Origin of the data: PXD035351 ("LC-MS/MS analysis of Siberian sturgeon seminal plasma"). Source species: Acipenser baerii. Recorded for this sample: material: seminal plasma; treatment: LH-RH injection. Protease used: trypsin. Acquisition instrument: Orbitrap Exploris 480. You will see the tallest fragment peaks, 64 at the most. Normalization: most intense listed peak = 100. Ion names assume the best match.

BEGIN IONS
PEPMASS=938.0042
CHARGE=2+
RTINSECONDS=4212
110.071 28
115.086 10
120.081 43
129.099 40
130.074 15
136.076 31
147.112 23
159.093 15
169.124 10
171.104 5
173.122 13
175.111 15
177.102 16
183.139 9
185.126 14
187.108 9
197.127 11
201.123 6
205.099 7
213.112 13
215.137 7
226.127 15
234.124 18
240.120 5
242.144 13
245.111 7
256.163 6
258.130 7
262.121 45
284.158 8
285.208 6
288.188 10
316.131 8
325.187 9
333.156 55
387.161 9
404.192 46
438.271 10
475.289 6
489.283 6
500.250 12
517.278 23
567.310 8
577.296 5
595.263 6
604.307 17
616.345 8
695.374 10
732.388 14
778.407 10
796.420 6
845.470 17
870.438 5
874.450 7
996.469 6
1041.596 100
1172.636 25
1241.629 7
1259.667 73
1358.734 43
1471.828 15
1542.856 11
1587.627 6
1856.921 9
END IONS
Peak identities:
- 147.112: y1 +K
- 475.289: y4 +QTV
- 732.388: y6 +QE
- 845.470: y7 +L
- 1041.596: y9 +PV
- 1172.636: y10 +M
- 1259.667: y11 +S
- 1358.734: y12 +V
- 1471.828: y13 +L
- 1542.856: y14 +A
- 262.121: b2 +NF
- 333.156: b3 +A
- 404.192: b4 +A
- 517.278: b5 +L
- 616.345: b6 +V
- 316.131: b3-NH3
- 500.250: b5-NH3
- 234.124: a2
- 489.283: a5
- 187.108: internal VS
- 197.127: internal PV
- 201.123: internal TV
- 438.271: internal PVLQ
- 567.310: internal PVLQE
- 695.374: internal PVLQEQ
- 120.081: imm. F
Candidates, best first:
1. NFAALVSMPVLQEQTVK [99%]
Mods: none | Calculated monoisotopic mass: 1873.9972 Da | Precursor mass error: -1.8 ppm | Bond coverage: 11 of 16 | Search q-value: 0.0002 | Residues the ladder does not order: N1-F2, P9-V10, Q12-E13, Q14-V16